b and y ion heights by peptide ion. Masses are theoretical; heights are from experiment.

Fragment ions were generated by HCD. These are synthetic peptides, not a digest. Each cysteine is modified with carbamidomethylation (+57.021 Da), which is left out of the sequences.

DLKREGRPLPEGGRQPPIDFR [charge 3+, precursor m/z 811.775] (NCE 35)
175.119, 15 [y1]
229.118, 1 [b2]
322.187, 100 [y2]
372.706, 1 [y6++]
428.243, 2 [b7++]
437.214, 1 [y3]
513.314, 2 [b4]
533.312, 1 [b9++]
571.807, 6 [y10++]
642.357, 2 [b5]
646.359, 2 [b11++]
647.351, 1 [y5]
684.855, 1 [y12++]
699.378, 1 [b6]
744.404, 6 [y6]
781.432, 3 [b14++]
789.923, 5 [y14++]
845.461, 1 [b15++]
872.462, 2 [y7]
896.484, 1 [y16++]
999.056, 5 [b18++]
1039.056, 3 [y18++]
1056.569, 14 [b19++]
1291.712, 1 [b11]

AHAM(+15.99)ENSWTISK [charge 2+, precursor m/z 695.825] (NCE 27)
147.113, 21 [y1]
209.103, 100 [b2]
234.145, 57 [y2]
280.140, 31 [b3]
448.277, 16 [y4]
660.306, 44 [y11++]
835.431, 15 [y7]
964.473, 22 [y8]
1044.420, 13 [b9]
1111.509, 21 [y9]
1157.504, 16 [b10]
1182.546, 89 [y10]

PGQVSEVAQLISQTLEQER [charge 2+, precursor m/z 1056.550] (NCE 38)
155.081, 7 [b2]
175.119, 19 [y1]
283.140, 100 [b3]
304.162, 3 [y2]
382.208, 23 [b4]
432.220, 12 [y3]
469.241, 6 [b5]
561.263, 6 [y4]
598.283, 12 [b6]
674.347, 6 [y5]
697.352, 5 [b7]
768.389, 5 [b8]
775.394, 8 [y6]
896.447, 3 [b9]
903.453, 4 [y7]
990.485, 28 [y8]
1103.569, 23 [y9]
1216.653, 17 [y10]
1337.706, 2 [b13]
1344.712, 15 [y11]
1415.749, 32 [y12]
1514.817, 12 [y13]
1643.860, 5 [y14]
1730.892, 10 [y15]

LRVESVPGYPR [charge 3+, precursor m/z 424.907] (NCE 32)
175.119, 19 [y1]
272.172, 15 [y2]
295.158, 71 [y5++]
435.235, 8 [y3]
492.257, 56 [y4]
498.303, 10 [b4]
580.315, 7 [y10++]
585.336, 65 [b5]
589.309, 100 [y5]
684.404, 28 [b6]

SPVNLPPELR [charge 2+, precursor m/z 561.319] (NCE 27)
175.119, 2 [y1]
185.092, 11 [b2]
284.160, 10 [b3]
288.203, 8 [y2]
306.179, 3 [y5++]
362.721, 1 [y6++]
398.203, 18 [b4]
417.246, 1 [y3]
469.277, 1 [y8++]
511.287, 26 [b5]
514.298, 6 [y4]
517.803, 9 [y9++]
608.340, 1 [b6]
611.351, 100 [y5]
705.393, 1 [b7]
724.435, 13 [y6]
834.436, 1 [b8]
838.478, 26 [y7]
937.547, 8 [y8]
947.520, 1 [b9]
1034.599, 1 [y9]

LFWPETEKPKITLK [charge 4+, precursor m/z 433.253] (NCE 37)
147.113, 86 [y1]
260.197, 36 [y2]
261.160, 18 [b2]
350.242, 10 [y6++]
353.225, 5 [y9+++]
361.245, 51 [y3]
414.289, 12 [y7++]
428.590, 13 [y11+++]
447.239, 6 [b3]
474.329, 26 [y4]
478.811, 3 [y8++]
529.334, 26 [y9++]
544.292, 11 [b4]
593.856, 16 [y10++]
602.424, 9 [y5]
642.382, 34 [y11++]
685.379, 2 [b11++]
699.476, 100 [y6]
792.445, 2 [b13++]
827.571, 21 [y7]
956.614, 9 [y8]
1057.662, 16 [y9]
1186.704, 7 [y10]

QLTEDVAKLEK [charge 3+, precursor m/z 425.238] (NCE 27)
147.113, 22 [y1]
242.150, 4 [b2]
259.171, 4 [y4++]
276.155, 8 [y2]
294.689, 11 [y5++]
344.224, 28 [y6++]
389.239, 19 [y3]
401.737, 30 [y7++]
466.258, 29 [y8++]
516.782, 100 [y9++]
564.301, 9 [b10++]
573.324, 7 [y10++]
587.267, 1 [b5]
588.372, 51 [y5]
687.440, 12 [y6]
802.467, 35 [y7]
931.509, 8 [y8]
1032.557, 2 [y9]

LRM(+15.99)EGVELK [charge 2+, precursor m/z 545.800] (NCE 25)
147.113, 39 [y1]
260.197, 92 [y2]
270.192, 3 [b2]
351.684, 1 [b6++]
389.239, 7 [y3]
416.205, 10 [b7++]
489.258, 1 [y8++]
545.329, 39 [y5]
603.292, 1 [b5]
674.372, 3 [y6]
702.360, 12 [b6]
821.407, 4 [y7]
831.403, 100 [b7]
944.487, 40 [b8]

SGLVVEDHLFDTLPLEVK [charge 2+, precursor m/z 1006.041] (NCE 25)
147.113, 11 [y1]
246.181, 35 [y2]
258.145, 23 [b3]
357.213, 39 [b4]
375.224, 13 [y3]
456.282, 14 [b5]
585.361, 100 [y5]
656.369, 3 [y11++]
657.322, 3 [b12++]
698.445, 13 [y6]
700.351, 12 [b7]
713.864, 3 [b13++]
713.882, 3 [y12++]
762.391, 6 [b14++]
778.404, 9 [y13++]
799.492, 38 [y7]
818.933, 3 [b15++]
827.938, 29 [y14++]
837.410, 18 [b8]
877.472, 12 [y15++]
883.454, 13 [b16++]
914.519, 17 [y8]
932.988, 3 [b17++]
934.014, 3 [y16++]
950.494, 35 [b9]
1061.588, 36 [y9]
1097.563, 18 [b10]
1174.672, 25 [y10]
1212.589, 33 [b11]
1311.731, 23 [y11]
1313.637, 13 [b12]
1426.721, 80 [b13]
1555.800, 20 [y13]
1636.858, 6 [b15]
1654.869, 11 [y14]
1765.901, 17 [b16]

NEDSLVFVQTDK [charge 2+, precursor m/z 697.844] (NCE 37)
147.113, 31 [y1]
244.093, 90 [b2]
262.140, 29 [y2]
359.120, 32 [b3]
363.187, 78 [y3]
446.152, 20 [b4]
491.246, 65 [y4]
559.236, 5 [b5]
590.314, 63 [y5]
658.304, 2 [b6]
737.383, 100 [y6]
836.451, 63 [y7]
949.535, 13 [y8]
1036.567, 14 [y9]
1151.594, 16 [y10]